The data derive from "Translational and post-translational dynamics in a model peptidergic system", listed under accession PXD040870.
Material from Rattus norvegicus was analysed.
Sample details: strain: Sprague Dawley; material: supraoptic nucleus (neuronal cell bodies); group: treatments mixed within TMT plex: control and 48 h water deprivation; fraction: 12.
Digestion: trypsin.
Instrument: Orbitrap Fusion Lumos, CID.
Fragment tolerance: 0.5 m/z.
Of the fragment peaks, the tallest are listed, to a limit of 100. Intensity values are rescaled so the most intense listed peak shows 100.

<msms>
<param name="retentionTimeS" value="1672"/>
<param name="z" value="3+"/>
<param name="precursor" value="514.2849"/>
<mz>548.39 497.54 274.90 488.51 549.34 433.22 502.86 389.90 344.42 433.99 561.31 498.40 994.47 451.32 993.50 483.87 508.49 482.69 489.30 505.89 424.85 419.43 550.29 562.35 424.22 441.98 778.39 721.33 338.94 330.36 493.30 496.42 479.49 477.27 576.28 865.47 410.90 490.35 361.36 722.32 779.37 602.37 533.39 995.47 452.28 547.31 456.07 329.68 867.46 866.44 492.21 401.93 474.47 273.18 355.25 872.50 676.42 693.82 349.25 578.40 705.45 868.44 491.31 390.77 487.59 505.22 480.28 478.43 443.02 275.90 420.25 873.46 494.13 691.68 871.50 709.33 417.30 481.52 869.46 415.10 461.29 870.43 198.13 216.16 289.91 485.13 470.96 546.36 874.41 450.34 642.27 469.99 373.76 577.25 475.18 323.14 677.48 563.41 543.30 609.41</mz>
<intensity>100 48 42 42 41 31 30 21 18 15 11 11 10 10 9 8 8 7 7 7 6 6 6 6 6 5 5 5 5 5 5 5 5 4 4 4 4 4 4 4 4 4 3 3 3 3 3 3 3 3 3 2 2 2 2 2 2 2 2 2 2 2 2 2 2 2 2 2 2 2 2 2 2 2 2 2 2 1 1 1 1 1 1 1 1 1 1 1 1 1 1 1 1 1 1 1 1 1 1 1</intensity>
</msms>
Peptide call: (tmtpro)-QQC(cam)GSQPK(tmtpro) [secure]
Modifications: a TMTpro tag on the N-terminus, carbamidomethylation on C3 and a TMTpro tag on K8
Elemental formula: C52[13C]14H111N15[15N]4O20S
Calculated monoisotopic mass: 1539.8325 Da
Precursor error: +0.3 ppm
Explained intensity: 57%
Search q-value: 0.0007
Interpreted peaks:
274.90	y2^2+
389.90	b4^2+
410.90	y5^2+
433.22	b5^2+ or b1
451.32	y1
452.28	y1 isotope
488.51	b6-H2O^2+
497.54	b6^2+
533.39	a2
548.39	y2
549.34	y2 isotope
561.31	b2
562.35	b2 isotope
676.42	y3
677.48	y3 isotope
721.33	b3
778.39	b4
865.47	b5
866.44	b5 isotope
993.50	b6